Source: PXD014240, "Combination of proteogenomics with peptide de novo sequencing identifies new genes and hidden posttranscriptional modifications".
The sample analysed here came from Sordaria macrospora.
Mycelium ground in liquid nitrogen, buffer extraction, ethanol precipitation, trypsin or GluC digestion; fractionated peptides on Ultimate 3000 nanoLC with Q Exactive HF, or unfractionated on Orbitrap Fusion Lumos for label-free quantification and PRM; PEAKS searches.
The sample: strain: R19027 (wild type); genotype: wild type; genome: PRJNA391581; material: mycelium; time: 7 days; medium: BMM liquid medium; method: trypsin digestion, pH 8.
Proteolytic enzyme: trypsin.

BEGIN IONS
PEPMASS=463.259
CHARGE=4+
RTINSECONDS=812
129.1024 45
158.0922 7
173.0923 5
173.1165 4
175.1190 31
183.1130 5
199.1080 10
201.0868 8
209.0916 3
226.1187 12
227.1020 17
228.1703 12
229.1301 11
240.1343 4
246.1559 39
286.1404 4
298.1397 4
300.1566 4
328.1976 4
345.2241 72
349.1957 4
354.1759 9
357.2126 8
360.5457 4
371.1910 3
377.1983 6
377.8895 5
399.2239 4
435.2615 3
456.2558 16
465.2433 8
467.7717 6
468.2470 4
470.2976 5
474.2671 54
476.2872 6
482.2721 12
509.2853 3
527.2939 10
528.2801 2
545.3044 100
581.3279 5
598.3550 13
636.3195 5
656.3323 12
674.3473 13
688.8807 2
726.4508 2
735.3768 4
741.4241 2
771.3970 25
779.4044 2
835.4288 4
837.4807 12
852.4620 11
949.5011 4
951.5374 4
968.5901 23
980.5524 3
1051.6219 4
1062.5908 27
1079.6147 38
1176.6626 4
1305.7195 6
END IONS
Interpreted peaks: y1 +R 175.1190 | y2 +A 246.1559 | y3 +V 345.2241 | y3++ 173.1165 | y4 +E 474.2671 | y5 +A 545.3044 | y6 +E 674.3473 | y7 +P 771.3970 | b2 +VK 228.1703 | b3 +E 357.2126 | b4 +L 470.2976 | b5 +Q 598.3550 | b6 +K 726.4508 | b8++ +PQ 476.2872 | b9 +Q 1079.6147 | b9+++ 360.5457 | b10 +P 1176.6626 | b11 +E 1305.7195 | b12++ +A 688.8807 | y1-NH3 158.0922 | y2-NH3 229.1301 | y3-NH3 328.1976 | y4-H2O 456.2558 | y5-H2O 527.2939 | y5-NH3 528.2801 | y6-H2O 656.3323 | y7-H2O++ 377.1983 | b5-NH3 581.3279 | b8-NH3++ 467.7717 | b9-NH3 1062.5908 | a9 1051.6219 | int(EA-CO) 173.0923 | int(PE-CO) 199.1080 | int(EA) 201.0868 | int(PE-H2O) 209.0916 | int(PQ) 226.1187 | int(PE) 227.1020 | int(PEA) 298.1397 | int(AEV) 300.1566 | int(PQQ) 354.1759 | int(ELQ) 371.1910 | int(QKPQ) 482.2721
Ranking: {"VKELQKPQQPEAEVAR": 0.95}
Chemical formula: C80H136N24O26 | Monoisotopic mass: 1849.0058 Da | Intensity explained: 80% | Protein match: Uncharacterized protein (SMACR_02412, A0A8S8ZGS2) | Taxon: Sordaria macrospora | Order not shown by the fragments: V1-K2, P7-Q8